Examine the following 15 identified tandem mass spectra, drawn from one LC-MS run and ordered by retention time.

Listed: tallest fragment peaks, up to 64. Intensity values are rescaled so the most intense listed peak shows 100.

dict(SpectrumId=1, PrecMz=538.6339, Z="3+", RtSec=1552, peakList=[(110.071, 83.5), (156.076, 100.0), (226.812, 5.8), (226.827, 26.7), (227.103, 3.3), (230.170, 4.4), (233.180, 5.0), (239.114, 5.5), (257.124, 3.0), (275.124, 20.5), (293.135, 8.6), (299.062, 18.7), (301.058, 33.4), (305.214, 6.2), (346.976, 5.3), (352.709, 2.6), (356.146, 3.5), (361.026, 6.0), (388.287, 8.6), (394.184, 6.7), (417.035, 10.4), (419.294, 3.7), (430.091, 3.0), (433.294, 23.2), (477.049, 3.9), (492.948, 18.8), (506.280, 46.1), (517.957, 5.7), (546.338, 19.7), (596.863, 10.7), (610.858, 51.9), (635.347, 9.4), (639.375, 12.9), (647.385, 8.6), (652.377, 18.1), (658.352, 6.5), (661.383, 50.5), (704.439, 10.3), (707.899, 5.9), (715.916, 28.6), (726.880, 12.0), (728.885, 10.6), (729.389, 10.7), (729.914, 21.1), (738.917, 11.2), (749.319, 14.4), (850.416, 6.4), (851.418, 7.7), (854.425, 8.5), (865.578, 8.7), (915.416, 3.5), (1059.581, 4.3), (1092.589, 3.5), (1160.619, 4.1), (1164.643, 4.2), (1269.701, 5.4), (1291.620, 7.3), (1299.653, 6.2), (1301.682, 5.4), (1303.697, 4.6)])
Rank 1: (+304.21)-QK(+304.21)PEETHH, probability 95%
Calculated mass: 1612.8818 Da
Matched intensity: 52%
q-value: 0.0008
Protein: Poly(A) polymerase (pcnB, Q6MHS6)
Order not shown by the fragments: Q1-K2, P3-E4
Ion assignments: [(110.071, "imm H"), (156.076, "y1"), (227.103, "internal-PE"), (239.114, "internal-TH"), (275.124, "y2-H2O"), (293.135, "y2"), (305.214, "whole tag"), (356.146, "internal-PEE"), (394.184, "y3"), (433.294, "b2++"), (546.338, "b4++"), (610.858, "b5++"), (652.377, "b6-H2O++"), (661.383, "b6++"), (729.914, "b7++"), (749.319, "y6"), (865.578, "b2")]

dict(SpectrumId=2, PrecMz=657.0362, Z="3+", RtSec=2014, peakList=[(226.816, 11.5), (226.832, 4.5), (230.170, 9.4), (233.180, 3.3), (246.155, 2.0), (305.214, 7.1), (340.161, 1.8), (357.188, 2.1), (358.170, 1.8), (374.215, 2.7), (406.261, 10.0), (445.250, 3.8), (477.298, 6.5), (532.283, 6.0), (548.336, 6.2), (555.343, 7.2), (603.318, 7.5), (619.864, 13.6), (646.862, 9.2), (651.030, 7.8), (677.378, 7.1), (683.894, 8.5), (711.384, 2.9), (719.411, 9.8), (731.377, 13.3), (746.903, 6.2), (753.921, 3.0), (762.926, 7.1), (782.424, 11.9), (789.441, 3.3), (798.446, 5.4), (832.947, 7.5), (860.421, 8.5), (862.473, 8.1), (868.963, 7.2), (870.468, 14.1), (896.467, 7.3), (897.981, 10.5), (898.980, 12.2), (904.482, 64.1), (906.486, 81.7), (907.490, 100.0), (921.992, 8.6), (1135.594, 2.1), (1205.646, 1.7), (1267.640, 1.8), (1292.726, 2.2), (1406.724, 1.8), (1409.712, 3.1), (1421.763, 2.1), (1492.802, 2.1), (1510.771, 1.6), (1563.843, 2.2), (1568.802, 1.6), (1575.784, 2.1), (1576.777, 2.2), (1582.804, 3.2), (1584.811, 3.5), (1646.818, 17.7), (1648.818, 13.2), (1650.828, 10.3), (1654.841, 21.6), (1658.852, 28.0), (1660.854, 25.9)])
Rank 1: (+304.21)-TAAEK(+304.21)EQASAQAR, probability 99%
Calculated mass: 1968.0885 Da
Matched intensity: 29%
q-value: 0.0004
Protein: Uncharacterized protein (Bd2697, Q6MJS2)
Order not shown by the fragments: A12-R13
Ion assignments: [(246.155, "y2"), (305.214, "whole tag"), (357.188, "y3-NH3"), (358.170, "internal-QASA"), (374.215, "y3"), (406.261, "b1"), (445.250, "y4"), (477.298, "b2"), (532.283, "y5"), (548.336, "b3"), (555.343, "b5++"), (603.318, "y6"), (619.864, "b6++"), (646.862, "y9++"), (651.030, "precursor-H2O+++"), (677.378, "b4"), (683.894, "b7++"), (711.384, "y10++"), (719.411, "b8++"), (731.377, "y7"), (746.903, "y11++"), (753.921, "b9-H2O++"), (762.926, "b9++"), (782.424, "y12++"), (789.441, "b10-H2O++"), (798.446, "b10++"), (860.421, "y8"), (862.473, "b11++"), (1292.726, "y9"), (1421.763, "y10"), (1492.802, "y11"), (1563.843, "y12")]

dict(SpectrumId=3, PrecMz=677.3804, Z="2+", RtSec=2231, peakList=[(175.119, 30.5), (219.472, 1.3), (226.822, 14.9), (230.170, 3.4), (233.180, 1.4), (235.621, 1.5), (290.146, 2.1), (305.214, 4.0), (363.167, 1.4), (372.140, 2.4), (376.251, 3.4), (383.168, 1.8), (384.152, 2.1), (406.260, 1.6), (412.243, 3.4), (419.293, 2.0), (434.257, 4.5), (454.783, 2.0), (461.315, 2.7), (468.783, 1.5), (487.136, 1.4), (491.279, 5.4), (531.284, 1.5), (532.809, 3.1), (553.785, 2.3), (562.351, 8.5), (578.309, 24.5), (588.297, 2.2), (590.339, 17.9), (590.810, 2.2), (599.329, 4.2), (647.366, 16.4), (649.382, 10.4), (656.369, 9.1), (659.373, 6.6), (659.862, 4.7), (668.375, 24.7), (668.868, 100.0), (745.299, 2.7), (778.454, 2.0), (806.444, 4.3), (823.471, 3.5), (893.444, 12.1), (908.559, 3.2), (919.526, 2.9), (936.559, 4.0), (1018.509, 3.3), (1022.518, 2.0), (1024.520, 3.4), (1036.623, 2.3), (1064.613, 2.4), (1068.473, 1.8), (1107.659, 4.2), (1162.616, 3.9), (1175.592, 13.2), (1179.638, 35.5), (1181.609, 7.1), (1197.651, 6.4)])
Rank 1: (+304.21)-RGSAFIQDR, probability 90%
Calculated mass: 1352.7485 Da
Matched intensity: 56%
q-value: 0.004
Protein: NADH-quinone oxidoreductase subunit H (nuoH, Q6MGN3)
Order not shown by the fragments: G2-F5
Ion assignments: [(175.119, "y1"), (290.146, "y2"), (305.214, "whole tag"), (363.167, "internal-GSAF"), (412.243, "b5++"), (461.315, "b1"), (468.783, "b6++"), (531.284, "y4"), (532.809, "b7++"), (659.373, "b4-NH3"), (668.375, "precursor-H2O++"), (668.868, "precursor-NH3++"), (806.444, "b5-NH3"), (823.471, "b5"), (893.444, "y8"), (908.559, "a6"), (919.526, "b6-NH3"), (936.559, "b6"), (1036.623, "a7"), (1064.613, "b7"), (1162.616, "b8-NH3"), (1179.638, "b8")]

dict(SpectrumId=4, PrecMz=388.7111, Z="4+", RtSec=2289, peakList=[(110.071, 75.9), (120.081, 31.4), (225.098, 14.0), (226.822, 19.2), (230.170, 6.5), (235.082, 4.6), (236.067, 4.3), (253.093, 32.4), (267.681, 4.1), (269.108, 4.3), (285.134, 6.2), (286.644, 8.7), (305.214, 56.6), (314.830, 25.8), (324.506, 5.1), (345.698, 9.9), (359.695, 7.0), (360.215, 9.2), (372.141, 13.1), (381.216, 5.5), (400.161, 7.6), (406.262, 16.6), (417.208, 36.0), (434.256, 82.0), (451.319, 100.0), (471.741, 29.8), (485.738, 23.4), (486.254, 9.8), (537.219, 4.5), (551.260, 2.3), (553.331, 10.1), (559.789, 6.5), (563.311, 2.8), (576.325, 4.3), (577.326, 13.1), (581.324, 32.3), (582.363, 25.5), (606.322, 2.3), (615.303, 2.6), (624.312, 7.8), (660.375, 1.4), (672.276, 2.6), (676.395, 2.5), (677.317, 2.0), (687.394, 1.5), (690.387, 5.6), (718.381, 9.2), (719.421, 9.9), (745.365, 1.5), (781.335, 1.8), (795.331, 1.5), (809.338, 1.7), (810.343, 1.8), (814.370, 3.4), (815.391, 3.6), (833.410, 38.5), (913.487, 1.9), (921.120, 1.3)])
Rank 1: (+304.21)-EFHDHMK(+304.21), probability 99%
Calculated mass: 1550.8161 Da
Matched intensity: 78%
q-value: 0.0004
Protein: MFS transporter (Bd2185, Q6ML38)
Order not shown by the fragments: none
Ion assignments: [(110.071, "imm H"), (120.081, "imm F"), (225.098, "internal-HD-CO"), (253.093, "internal-HD"), (269.108, "internal-HM"), (285.134, "internal-FH"), (305.214, "whole tag"), (324.506, "y5+++"), (359.695, "b3++"), (360.215, "y3++"), (400.161, "internal-FHD"), (406.262, "a1"), (417.208, "b4++"), (434.256, "b1"), (451.319, "y1"), (485.738, "b5++"), (486.254, "y5++"), (537.219, "internal-FHDH"), (551.260, "b6++"), (553.331, "a2"), (559.789, "y6++"), (563.311, "b2-H2O"), (581.324, "b2"), (582.363, "y2"), (690.387, "a3"), (718.381, "b3"), (719.421, "y3"), (815.391, "b4-H2O"), (833.410, "b4")]

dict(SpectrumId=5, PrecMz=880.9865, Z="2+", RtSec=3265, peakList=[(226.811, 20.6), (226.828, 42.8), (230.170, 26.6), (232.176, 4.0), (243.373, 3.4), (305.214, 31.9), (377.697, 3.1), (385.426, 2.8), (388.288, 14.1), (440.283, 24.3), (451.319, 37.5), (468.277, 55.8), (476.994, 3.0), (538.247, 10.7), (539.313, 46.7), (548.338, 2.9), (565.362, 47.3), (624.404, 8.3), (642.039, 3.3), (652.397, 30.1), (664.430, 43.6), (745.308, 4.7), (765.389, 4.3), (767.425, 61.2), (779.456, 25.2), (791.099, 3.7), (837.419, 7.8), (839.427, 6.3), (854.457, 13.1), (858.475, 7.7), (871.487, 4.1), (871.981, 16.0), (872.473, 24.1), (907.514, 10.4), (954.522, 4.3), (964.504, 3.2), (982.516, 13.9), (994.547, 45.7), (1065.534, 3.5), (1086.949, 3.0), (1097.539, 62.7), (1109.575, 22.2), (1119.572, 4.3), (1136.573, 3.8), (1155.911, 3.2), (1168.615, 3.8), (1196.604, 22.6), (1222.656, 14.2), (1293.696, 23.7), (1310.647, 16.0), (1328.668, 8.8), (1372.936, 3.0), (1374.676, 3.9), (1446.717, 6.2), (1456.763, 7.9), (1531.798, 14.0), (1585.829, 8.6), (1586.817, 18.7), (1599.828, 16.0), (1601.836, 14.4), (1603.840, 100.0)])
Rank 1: (+304.21)-YALDSQDVNK(+304.21), probability 99%
Calculated mass: 1759.9602 Da
Matched intensity: 64%
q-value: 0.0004
Protein: Uncharacterized protein (Bd2361, Q6MKM7)
Order not shown by the fragments: none
Ion assignments: [(305.214, "whole tag"), (440.283, "a1"), (451.319, "y1"), (468.277, "b1"), (539.313, "b2"), (548.338, "y2-NH3"), (565.362, "y2"), (624.404, "a3"), (652.397, "b3"), (664.430, "y3"), (767.425, "b4"), (779.456, "y4"), (854.457, "b5"), (871.981, "precursor-H2O++"), (872.473, "precursor-NH3++"), (907.514, "y5"), (954.522, "a6"), (964.504, "b6-H2O"), (982.516, "b6"), (994.547, "y6"), (1097.539, "b7"), (1109.575, "y7"), (1168.615, "a8"), (1196.604, "b8"), (1222.656, "y8"), (1293.696, "y9"), (1310.647, "b9")]

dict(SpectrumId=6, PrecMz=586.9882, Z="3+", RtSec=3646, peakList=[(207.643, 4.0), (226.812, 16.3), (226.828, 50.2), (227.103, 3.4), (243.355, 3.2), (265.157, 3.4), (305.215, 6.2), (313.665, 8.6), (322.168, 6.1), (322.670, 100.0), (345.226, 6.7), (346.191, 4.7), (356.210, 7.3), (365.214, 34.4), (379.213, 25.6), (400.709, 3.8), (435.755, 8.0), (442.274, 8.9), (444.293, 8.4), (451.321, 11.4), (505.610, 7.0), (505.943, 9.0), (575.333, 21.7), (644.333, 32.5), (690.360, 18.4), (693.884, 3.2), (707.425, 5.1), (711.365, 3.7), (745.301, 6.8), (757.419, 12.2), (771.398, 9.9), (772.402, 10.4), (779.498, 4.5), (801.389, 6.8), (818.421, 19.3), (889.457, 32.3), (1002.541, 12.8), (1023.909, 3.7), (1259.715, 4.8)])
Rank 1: (+304.21)-HSDILAQDMVAVR, probability 99%
Calculated mass: 1757.9419 Da
Matched intensity: 62%
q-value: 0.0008
Protein: HTH lysR-type domain-containing protein (Bd3688, Q6MH68)
Order not shown by the fragments: A11-R13
Ion assignments: [(265.157, "b2++"), (305.215, "whole tag"), (313.665, "b3-H2O++"), (322.670, "b3++"), (345.226, "y3"), (379.213, "b4++"), (400.709, "y7-H2O++"), (435.755, "b5++"), (442.274, "b1"), (444.293, "y4"), (575.333, "y5"), (644.333, "b3"), (690.360, "y6"), (757.419, "b4"), (801.389, "y7-NH3"), (818.421, "y7"), (889.457, "y8"), (1002.541, "y9")]

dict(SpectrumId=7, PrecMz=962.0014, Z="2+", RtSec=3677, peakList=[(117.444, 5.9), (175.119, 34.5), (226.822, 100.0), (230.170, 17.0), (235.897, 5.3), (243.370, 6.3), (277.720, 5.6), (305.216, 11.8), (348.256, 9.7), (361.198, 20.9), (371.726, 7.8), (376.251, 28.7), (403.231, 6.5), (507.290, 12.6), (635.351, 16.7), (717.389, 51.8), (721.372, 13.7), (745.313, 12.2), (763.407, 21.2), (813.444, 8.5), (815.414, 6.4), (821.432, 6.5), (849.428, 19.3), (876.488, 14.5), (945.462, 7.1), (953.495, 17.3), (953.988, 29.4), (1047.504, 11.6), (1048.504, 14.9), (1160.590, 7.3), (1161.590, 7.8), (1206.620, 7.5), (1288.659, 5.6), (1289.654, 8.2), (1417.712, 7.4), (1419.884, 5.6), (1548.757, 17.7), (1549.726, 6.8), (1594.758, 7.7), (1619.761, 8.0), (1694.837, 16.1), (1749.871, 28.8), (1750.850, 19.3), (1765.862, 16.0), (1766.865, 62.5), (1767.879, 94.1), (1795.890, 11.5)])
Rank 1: (+304.21)-AMQQLSQDNSIIDR, probability 99%
Calculated mass: 1921.9852 Da
Matched intensity: 33%
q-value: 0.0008
Protein: Uncharacterized protein (Bd0401, Q6MQQ9)
Order not shown by the fragments: S6-D8, N9-I11, I12-D13
Ion assignments: [(175.119, "y1"), (305.216, "whole tag"), (348.256, "a1"), (376.251, "b1"), (403.231, "y3"), (507.290, "b2"), (635.351, "b3"), (717.389, "y6"), (763.407, "b4"), (876.488, "b5"), (953.495, "precursor-NH3++"), (1047.504, "y9"), (1048.504, "y9 isotope"), (1160.590, "y10"), (1161.590, "y10 isotope"), (1206.620, "b8"), (1288.659, "y11"), (1289.654, "y11 isotope")]

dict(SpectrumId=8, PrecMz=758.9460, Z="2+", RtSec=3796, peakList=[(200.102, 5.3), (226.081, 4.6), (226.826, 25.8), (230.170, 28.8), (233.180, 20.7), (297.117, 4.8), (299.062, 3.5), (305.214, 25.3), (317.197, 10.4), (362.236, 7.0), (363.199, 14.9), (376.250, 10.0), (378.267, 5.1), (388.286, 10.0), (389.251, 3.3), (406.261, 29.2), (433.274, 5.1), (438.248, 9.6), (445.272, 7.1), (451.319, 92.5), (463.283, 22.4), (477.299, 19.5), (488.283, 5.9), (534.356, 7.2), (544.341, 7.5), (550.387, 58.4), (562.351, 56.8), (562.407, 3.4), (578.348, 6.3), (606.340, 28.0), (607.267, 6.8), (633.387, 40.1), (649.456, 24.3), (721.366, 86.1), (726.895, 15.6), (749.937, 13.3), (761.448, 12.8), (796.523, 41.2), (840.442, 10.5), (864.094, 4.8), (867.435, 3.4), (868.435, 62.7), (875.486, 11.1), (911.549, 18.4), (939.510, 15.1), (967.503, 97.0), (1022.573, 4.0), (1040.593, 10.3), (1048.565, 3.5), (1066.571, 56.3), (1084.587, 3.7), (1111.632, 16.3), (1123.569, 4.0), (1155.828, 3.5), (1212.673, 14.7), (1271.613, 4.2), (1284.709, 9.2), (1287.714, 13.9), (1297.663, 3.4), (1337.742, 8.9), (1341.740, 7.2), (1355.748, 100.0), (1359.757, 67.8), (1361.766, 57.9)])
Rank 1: (+304.21)-TAEDFVVK(+304.21), probability 99%
Calculated mass: 1515.8794 Da
Matched intensity: 52%
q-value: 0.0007
Protein: D-alanine--D-alanine ligase (ddl, Q6MQ94)
Order not shown by the fragments: none
Ion assignments: [(305.214, "whole tag"), (378.267, "a1"), (406.261, "b1"), (451.319, "y1"), (477.299, "b2"), (550.387, "y2"), (578.348, "a3"), (606.340, "b3"), (649.456, "y3"), (721.366, "b4"), (749.937, "precursor-H2O++"), (796.523, "y4"), (840.442, "a5"), (868.435, "b5"), (911.549, "y5"), (939.510, "a6"), (967.503, "b6"), (1022.573, "y6-H2O"), (1040.593, "y6"), (1048.565, "b7-H2O"), (1066.571, "b7"), (1111.632, "y7")]

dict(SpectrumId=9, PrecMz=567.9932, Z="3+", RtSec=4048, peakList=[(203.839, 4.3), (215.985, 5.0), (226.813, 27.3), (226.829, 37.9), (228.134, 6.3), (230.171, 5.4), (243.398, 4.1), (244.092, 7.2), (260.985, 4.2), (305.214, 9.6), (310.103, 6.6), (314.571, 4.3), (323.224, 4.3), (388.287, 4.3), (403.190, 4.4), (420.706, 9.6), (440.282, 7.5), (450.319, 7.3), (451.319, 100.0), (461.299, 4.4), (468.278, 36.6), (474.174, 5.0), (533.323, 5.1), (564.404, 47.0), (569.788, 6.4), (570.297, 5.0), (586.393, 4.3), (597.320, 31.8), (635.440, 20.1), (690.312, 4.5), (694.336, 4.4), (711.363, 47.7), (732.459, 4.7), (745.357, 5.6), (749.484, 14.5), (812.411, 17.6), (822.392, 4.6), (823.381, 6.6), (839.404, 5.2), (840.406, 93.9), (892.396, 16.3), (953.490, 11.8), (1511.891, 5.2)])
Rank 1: (+304.21)-YENELNALK(+304.21), probability 99%
Calculated mass: 1700.9594 Da
Matched intensity: 71%
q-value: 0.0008
Protein: Penicillin G acylase (Bd2313, Q6MKS0)
Order not shown by the fragments: none
Ion assignments: [(228.134, "internal-LN"), (244.092, "internal-EN"), (305.214, "whole tag"), (440.282, "a1"), (451.319, "y1"), (468.278, "b1"), (564.404, "y2"), (597.320, "b2"), (635.440, "y3"), (694.336, "b3-NH3"), (711.363, "b3"), (732.459, "y4-NH3"), (749.484, "y4"), (812.411, "a4"), (822.392, "b4-H2O"), (823.381, "b4-NH3"), (840.406, "b4"), (953.490, "b5")]

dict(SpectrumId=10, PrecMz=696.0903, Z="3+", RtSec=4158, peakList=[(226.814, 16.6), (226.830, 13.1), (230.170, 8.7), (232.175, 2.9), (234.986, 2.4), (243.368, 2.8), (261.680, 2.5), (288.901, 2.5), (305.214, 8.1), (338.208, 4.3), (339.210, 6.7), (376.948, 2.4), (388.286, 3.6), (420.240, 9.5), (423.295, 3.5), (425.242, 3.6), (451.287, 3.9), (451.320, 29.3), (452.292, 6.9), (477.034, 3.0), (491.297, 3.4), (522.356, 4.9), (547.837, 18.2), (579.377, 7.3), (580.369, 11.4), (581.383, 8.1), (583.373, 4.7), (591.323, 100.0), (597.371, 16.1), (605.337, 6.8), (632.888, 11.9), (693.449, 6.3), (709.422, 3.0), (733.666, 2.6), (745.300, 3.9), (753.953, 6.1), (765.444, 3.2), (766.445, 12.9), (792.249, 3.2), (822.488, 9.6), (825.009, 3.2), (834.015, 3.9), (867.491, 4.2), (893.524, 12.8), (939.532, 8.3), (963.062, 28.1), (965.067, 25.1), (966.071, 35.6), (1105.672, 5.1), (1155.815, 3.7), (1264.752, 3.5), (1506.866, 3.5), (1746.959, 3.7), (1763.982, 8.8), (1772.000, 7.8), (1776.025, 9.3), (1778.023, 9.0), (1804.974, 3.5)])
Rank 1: (+304.21)-DEK(+304.21)LVAELEK(+304.21), probability 99%
Calculated mass: 2085.2503 Da
Matched intensity: 28%
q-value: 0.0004
Protein: Uncharacterized protein (Bd2212, Q6ML11)
Order not shown by the fragments: E2-K3
Ion assignments: [(305.214, "whole tag"), (420.240, "b1"), (451.320, "y1"), (491.297, "b3++"), (547.837, "b4++"), (580.369, "y2"), (597.371, "b5++"), (632.888, "b6++"), (693.449, "y3"), (753.953, "b8++"), (822.488, "y4"), (825.009, "y9-H2O++"), (834.015, "y9++"), (893.524, "y5"), (1105.672, "y7")]

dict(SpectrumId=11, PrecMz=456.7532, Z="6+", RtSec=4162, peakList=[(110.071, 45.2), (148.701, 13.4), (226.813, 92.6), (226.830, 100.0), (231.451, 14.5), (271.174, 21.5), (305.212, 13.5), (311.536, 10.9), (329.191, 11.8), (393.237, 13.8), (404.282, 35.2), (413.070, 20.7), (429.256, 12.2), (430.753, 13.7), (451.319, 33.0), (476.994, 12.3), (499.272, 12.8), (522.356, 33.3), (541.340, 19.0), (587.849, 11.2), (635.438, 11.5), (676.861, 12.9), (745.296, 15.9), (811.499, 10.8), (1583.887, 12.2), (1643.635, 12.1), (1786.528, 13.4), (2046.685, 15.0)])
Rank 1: (+304.21)-VHMLPDFVHFNHNAHIAK(+304.21), probability 90%
Calculated mass: 2734.4775 Da
Matched intensity: 37%
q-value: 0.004
Protein: Cytochrome c3 (Bd1607, Q6MMM0)
Order not shown by the fragments: M3-L4, P5-D6, F7-H15
Ion assignments: [(110.071, "imm H"), (271.174, "b2++"), (305.212, "whole tag"), (393.237, "b4++"), (404.282, "b1"), (451.319, "y1"), (499.272, "b6++"), (522.356, "y2"), (541.340, "b2"), (635.438, "y3")]

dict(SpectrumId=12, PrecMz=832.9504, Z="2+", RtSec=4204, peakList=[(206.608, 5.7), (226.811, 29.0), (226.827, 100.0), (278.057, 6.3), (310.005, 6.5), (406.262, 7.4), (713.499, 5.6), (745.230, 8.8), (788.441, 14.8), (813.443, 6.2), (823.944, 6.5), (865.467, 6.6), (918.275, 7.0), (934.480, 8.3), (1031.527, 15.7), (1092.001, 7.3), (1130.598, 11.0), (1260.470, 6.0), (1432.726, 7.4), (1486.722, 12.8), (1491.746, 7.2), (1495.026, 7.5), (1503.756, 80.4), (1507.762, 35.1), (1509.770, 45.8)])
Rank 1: (+304.21)-TEVNEGLQMLAR, probability 90%
Calculated mass: 1663.8888 Da
Matched intensity: 14%
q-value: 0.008
Protein: Uncharacterized protein (Bd3016, Q6MIX9)
Order not shown by the fragments: N4-E5, L7-R12
Ion assignments: [(406.262, "b1"), (788.441, "y7"), (823.944, "precursor-H2O++"), (934.480, "b6"), (1031.527, "y9"), (1130.598, "y10")]

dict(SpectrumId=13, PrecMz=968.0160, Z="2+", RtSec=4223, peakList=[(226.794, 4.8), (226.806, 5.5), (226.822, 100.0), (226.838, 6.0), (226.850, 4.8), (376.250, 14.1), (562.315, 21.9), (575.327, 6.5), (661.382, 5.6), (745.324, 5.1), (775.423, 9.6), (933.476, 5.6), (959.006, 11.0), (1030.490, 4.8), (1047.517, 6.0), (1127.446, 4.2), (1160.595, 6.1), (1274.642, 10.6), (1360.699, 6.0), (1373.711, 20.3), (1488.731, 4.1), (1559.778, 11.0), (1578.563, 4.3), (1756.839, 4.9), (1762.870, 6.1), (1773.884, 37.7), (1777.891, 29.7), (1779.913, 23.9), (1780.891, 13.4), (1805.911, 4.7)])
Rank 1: (+304.21)-AADVNLNTQELTWR, probability 99%
Calculated mass: 1934.0182 Da
Matched intensity: 36%
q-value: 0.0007
Protein: Uncharacterized protein (Bd1448, Q6MN17)
Order not shown by the fragments: T8-E10, L11-R14
Ion assignments: [(376.250, "b1"), (562.315, "b3"), (575.327, "y4"), (661.382, "b4"), (775.423, "b5"), (933.476, "y7"), (959.006, "precursor-H2O++"), (1030.490, "y8-NH3"), (1047.517, "y8"), (1160.595, "y9"), (1274.642, "y10"), (1360.699, "b10"), (1373.711, "y11"), (1488.731, "y12"), (1559.778, "y13")]

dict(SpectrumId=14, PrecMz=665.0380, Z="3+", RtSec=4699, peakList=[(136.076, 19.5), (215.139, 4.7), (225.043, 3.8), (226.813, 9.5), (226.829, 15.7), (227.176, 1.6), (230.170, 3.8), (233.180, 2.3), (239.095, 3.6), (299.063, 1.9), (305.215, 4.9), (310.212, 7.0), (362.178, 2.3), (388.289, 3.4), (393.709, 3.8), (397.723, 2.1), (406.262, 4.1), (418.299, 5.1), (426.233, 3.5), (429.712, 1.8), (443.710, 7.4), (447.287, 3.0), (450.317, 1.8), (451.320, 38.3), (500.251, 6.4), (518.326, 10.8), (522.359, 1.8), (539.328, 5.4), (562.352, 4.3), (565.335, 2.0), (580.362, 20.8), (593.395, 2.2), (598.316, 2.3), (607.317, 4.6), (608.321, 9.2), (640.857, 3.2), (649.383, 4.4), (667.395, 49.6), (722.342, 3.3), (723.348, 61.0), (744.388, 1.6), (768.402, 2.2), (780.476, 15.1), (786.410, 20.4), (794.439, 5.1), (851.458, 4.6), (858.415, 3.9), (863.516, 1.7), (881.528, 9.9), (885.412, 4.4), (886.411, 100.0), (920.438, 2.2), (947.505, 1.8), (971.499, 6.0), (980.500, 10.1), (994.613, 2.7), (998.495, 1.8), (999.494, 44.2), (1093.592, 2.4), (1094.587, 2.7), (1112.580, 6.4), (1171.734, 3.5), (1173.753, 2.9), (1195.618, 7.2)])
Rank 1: (+304.21)-TSDDYLLTLSEK(+304.21), probability 99%
Calculated mass: 1992.0912 Da
Matched intensity: 69%
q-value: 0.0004
Protein: SohB protein, peptidase U7 family (sohB, Q6ML34)
Order not shown by the fragments: S2-D3
Ion assignments: [(136.076, "imm Y"), (215.139, "internal-LT"), (227.176, "internal-LL"), (305.215, "whole tag"), (406.262, "b1"), (451.320, "y1"), (562.352, "y2-H2O"), (580.362, "y2"), (608.321, "b3"), (649.383, "y3-H2O"), (667.395, "y3"), (723.348, "b4"), (780.476, "y4"), (858.415, "a5"), (863.516, "y5-H2O"), (881.528, "y5"), (886.411, "b5"), (971.499, "a6"), (994.613, "y6"), (999.494, "b6"), (1112.580, "b7"), (1195.618, "b8-H2O")]

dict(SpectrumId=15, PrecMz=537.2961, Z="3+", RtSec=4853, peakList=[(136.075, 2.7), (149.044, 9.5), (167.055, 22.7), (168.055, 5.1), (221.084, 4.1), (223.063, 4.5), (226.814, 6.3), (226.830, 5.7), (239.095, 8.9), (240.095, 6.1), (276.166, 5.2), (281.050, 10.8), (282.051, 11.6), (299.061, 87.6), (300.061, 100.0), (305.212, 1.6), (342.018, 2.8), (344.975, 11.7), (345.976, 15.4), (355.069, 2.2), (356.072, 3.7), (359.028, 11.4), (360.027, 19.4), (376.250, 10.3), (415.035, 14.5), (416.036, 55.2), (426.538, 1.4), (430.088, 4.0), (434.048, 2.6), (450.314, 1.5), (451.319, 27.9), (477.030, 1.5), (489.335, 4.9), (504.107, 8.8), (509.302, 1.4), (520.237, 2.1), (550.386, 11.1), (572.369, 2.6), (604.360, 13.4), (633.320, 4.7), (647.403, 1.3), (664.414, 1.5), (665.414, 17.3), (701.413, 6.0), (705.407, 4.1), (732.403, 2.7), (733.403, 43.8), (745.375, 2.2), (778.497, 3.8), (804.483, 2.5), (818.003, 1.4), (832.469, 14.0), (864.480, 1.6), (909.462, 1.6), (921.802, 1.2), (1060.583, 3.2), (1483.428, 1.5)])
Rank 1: (+304.21)-APVEYLLEDTR, probability 90%
Calculated mass: 1608.8684 Da
Matched intensity: 6%
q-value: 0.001
Protein: DNA polymerase III subunit alpha (dnaE, Q6MLD4)
Order not shown by the fragments: P2-V3, E8-D9, T10-R11
Ion assignments: [(136.075, "imm Y"), (276.166, "y2"), (305.212, "whole tag"), (376.250, "b1"), (520.237, "y4"), (572.369, "b3"), (633.320, "y5"), (701.413, "b4"), (864.480, "b5"), (909.462, "y7")]

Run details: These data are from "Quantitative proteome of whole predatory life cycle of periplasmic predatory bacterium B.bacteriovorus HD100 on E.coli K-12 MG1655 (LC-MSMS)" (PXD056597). The sample material stems from Bdellovibrio bacteriovorus HD100. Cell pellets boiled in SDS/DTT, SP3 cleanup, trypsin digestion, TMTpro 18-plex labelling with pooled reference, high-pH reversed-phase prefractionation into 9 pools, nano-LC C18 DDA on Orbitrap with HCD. The sample: strain: HD100 and K-12 MG1655; material: cell pellet; genotype: wild type; medium: Ca/HEPES buffer. The proteins had been digested by trypsin. Source instrument: Orbitrap Fusion Lumos.